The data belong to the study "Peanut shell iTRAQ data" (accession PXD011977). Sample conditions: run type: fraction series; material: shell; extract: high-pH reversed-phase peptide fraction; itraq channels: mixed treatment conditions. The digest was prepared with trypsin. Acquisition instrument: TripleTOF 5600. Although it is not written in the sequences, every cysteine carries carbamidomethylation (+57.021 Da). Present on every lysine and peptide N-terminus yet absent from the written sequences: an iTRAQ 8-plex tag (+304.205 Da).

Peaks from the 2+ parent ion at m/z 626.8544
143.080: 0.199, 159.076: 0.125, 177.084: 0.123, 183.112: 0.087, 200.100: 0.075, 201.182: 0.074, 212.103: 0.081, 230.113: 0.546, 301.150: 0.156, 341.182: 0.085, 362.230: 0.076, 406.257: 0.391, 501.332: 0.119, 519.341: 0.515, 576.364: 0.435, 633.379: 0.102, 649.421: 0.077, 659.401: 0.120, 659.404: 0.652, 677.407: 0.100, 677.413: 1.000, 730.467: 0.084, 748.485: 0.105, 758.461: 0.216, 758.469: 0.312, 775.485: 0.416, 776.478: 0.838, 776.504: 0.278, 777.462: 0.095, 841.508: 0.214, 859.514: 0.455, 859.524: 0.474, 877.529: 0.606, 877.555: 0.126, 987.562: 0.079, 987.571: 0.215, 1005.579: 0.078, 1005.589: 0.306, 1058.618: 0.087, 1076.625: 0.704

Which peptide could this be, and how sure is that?
1. TIGTVTQAAS - high, 99%

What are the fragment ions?
b4 = 677.413; b5 = 776.478; b8 = 1076.625; b4-H2O = 659.404; b6 = 877.529; y3-H2O = 230.113; b2 = 519.341; b6-H2O = 859.524; b3 = 576.364; b1 = 406.257; b5-H2O = 758.469; b7 = 1005.589; b7-H2O = 987.571; int. AA = 143.080; int. TQA = 301.150; y2-H2O = 159.076; y2 = 177.084; b2-H2O = 501.332; a5 = 748.485; b8-H2O = 1058.618; a4 = 649.421; int. QA = 200.100

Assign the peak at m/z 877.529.
Identity of m/z 877.529: b6 - the first 6 residues (TIGTVT), charge 1+.

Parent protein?
Lactoylglutathione lyase (Ahy_B03g068572, A0A445AAF6), residues 228 to 237.

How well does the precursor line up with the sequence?
Taking 626.8561 as the calculated m/z, the error equals -2.8 ppm.